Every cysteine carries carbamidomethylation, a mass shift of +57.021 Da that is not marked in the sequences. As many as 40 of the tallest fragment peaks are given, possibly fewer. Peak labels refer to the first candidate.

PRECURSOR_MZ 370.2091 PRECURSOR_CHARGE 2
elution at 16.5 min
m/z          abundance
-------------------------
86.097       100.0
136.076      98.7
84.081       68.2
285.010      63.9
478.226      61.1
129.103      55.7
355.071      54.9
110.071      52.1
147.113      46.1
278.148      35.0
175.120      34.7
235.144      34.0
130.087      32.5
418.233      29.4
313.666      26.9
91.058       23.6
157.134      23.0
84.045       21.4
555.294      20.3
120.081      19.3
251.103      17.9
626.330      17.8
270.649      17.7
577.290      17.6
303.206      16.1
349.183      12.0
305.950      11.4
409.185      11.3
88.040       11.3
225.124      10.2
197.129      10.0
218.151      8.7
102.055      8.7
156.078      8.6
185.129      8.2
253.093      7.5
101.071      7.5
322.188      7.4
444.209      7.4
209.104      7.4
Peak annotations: 147.113 is y1 +K | 303.206 is y3 +GV | 418.233 is y4 +N(+0.98) | 555.294 is y5 +H | 278.148 is y5²⁺ | 626.330 is y6 +A | 313.666 is y6²⁺ | 185.129 is b2 +LA | 322.188 is b3 +H | 129.103 is y1-H2O | 130.087 is y1-NH3 | 157.134 is a2 | 409.185 is int HN(+0.98)GV | 84.081 is imm(K-NH3) | 86.097 is imm(L/I) | 110.071 is imm(H)
Shortlist:
* LAHN(+0.98)GVK - 0.99
PTMs: deamidation on N4; Molecular formula: C32H54N10O10; Monoisotopic mass: 738.4024 Da; Mass error: +1.6 ppm; Cleavages seen: 5 of 6; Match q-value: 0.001; Protein match: Peptidase M20 dimerisation domain-containing protein (A0A8R2APB7); Position in protein: 347-353; Protein's organism: Bombyx mori; Neutral mass: 738.404 Da

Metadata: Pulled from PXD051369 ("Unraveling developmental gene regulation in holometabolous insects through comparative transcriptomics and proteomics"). Sample origin: Bombyx mori. Digest: trypsin. Spectra were recorded on Orbitrap Exploris 480 using HCD fragmentation.